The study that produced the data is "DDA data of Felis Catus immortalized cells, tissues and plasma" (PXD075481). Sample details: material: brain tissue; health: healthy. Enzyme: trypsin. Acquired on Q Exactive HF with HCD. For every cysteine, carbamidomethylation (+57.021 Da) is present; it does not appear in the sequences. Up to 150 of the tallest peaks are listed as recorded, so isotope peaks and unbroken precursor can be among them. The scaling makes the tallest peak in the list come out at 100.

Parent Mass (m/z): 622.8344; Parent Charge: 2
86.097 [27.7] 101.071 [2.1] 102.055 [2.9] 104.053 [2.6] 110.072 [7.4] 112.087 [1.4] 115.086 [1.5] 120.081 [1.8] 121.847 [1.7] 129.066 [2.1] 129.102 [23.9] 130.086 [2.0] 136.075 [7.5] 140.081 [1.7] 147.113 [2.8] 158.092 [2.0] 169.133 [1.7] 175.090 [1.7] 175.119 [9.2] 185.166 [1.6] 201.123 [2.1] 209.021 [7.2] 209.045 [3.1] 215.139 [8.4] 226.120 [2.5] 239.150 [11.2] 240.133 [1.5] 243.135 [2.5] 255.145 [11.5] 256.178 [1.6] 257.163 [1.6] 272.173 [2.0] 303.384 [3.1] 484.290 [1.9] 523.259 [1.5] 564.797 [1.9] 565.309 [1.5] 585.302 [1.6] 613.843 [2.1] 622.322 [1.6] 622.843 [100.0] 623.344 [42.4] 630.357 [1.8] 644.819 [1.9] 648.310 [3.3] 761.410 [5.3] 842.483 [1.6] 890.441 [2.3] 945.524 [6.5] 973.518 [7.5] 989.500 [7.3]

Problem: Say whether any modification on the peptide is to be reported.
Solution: No, nothing to report.

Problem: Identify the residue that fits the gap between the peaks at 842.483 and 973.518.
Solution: The spacing of 131.035 matches methionine (M), whose residue mass is 131.040.

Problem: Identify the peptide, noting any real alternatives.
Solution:
1. VRVELSTGMPR (confidence 99%)

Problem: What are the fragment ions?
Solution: 622.843 is parent 2+, 623.344 is parent 2+ 13C, 86.097 is L/I immonium, 255.145 is y2-NH3, 239.150 is b2-NH3, 175.119 is y1, 215.139 is int. EL-CO, 973.518 is b9, 989.500 is y9, 945.524 is a9, 761.410 is y7, 648.310 is y6, 102.055 is E immonium, 104.053 is M immonium, 243.135 is int. EL, 890.441 is y8, 201.123 is int. LS, 613.843 is parent-H2O 2+, 272.173 is y2, 158.092 is y1-NH3, 484.290 is b4, 564.797 is y10-NH3 2+, 842.483 is b8, 256.178 is b2, 112.087 is R-NH3 immonium